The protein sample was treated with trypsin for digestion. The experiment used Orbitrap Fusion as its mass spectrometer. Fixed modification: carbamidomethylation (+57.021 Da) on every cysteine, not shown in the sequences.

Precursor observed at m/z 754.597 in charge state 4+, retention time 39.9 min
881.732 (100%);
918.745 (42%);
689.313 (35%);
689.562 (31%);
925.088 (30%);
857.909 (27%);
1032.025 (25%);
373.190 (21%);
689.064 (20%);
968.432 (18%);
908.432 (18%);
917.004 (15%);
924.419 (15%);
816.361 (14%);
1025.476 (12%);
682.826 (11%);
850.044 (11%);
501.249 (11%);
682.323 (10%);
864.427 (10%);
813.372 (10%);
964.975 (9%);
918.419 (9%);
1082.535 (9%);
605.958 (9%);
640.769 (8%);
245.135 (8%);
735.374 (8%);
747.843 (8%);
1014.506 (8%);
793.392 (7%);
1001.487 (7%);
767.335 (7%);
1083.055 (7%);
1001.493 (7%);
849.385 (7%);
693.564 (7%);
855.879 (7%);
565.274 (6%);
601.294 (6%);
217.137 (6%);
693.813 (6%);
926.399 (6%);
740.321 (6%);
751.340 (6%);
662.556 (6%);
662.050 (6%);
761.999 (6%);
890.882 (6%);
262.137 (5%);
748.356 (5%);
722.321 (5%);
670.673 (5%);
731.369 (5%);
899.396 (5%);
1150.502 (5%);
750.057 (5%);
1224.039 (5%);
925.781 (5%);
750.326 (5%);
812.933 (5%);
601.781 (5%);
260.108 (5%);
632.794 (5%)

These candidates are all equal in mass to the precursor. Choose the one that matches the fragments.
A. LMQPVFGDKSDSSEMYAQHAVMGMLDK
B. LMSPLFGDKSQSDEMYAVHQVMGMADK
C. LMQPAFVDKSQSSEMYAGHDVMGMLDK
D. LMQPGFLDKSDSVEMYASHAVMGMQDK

A, i.e. LMQPVFGDKSDSSEMYAQHAVMGMLDK. The matched b and y ions number 20 for A, 5 for B, 9 for C and 8 for D.

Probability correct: 0.99
Explained peaks: 262.137 -> y2 +DK, 793.392 -> y7, 864.427 -> y8 +A, 1001.493 -> y9 +H, 501.249 -> y9++, 565.274 -> y10++ +Q, 682.323 -> y12++ +YA, 747.843 -> y13++ +M, 855.879 -> y15++ +SE, 899.396 -> y16++ +S, 1150.502 -> y21++, 767.335 -> y21+++, 1224.039 -> y22++ +F, 816.361 -> y22+++, 849.385 -> y23+++ +V, 881.732 -> y24+++ +P, 924.419 -> y25+++ +Q, 693.564 -> y25++++, 245.135 -> b2 +LM, 373.190 -> b3 +Q, 918.745 -> b25+++, 890.882 -> y16-NH3++, 217.137 -> a2, 260.108 -> internal-MQ, 682.826 -> y12++ 13C, 693.813 -> y25++++ 13C